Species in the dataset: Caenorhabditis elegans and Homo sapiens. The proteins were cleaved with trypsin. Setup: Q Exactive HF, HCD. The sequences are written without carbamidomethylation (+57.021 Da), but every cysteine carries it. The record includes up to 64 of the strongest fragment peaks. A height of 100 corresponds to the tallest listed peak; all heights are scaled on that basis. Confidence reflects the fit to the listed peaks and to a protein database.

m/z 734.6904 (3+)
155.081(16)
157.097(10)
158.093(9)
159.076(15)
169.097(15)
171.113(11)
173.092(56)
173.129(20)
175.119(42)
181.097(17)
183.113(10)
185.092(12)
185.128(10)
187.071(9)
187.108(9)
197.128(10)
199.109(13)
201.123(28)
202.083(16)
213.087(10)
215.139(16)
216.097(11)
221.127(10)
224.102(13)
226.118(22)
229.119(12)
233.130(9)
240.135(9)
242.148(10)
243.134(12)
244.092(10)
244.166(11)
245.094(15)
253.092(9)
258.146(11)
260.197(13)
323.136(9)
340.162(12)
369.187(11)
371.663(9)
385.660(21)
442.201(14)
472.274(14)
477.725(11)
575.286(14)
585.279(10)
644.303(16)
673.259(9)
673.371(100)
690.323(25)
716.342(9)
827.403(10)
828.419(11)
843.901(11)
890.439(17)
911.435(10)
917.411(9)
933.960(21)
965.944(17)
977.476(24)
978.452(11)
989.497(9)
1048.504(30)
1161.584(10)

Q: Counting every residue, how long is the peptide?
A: It contains 21 residues.

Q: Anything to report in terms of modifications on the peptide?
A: Affirmative: oxidation on M5.

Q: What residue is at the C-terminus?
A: Arginine, R.

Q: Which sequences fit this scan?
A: TAVPM(ox)VSDSHLASSLDQSANR
Estimated confidence: high

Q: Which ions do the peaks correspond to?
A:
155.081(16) b2-H2O
157.097(10) unassigned
158.093(9) y1-NH3
159.076(15) unassigned
169.097(15) unassigned
171.113(11) unassigned
173.092(56) b2
173.129(20) unassigned
175.119(42) y1
181.097(17) unassigned
183.113(10) unassigned
185.092(12) unassigned
185.128(10) unassigned
187.071(9) unassigned
187.108(9) unassigned
197.128(10) unassigned
199.109(13) unassigned
201.123(28) unassigned
202.083(16) unassigned
213.087(10) unassigned
215.139(16) unassigned
216.097(11) unassigned
221.127(10) unassigned
224.102(13) unassigned
226.118(22) unassigned
229.119(12) unassigned
233.130(9) unassigned
240.135(9) unassigned
242.148(10) unassigned
243.134(12) unassigned
244.092(10) unassigned
244.166(11) a3
245.094(15) unassigned
253.092(9) unassigned
258.146(11) unassigned
260.197(13) unassigned
323.136(9) unassigned
340.162(12) unassigned
369.187(11) unassigned
371.663(9) unassigned
385.660(21) unassigned
442.201(14) unassigned
472.274(14) unassigned
477.725(11) unassigned
575.286(14) y5
585.279(10) unassigned
644.303(16) y18^3
673.259(9) unassigned
673.371(100) unassigned
690.323(25) y6
716.342(9) unassigned
827.403(10) unassigned
828.419(11) unassigned
843.901(11) y16^2
890.439(17) y8
911.435(10) unassigned
917.411(9) y17^2
933.960(21) unassigned
965.944(17) y18^2
977.476(24) y9
978.452(11) unassigned
989.497(9) unassigned
1048.504(30) y10
1161.584(10) y11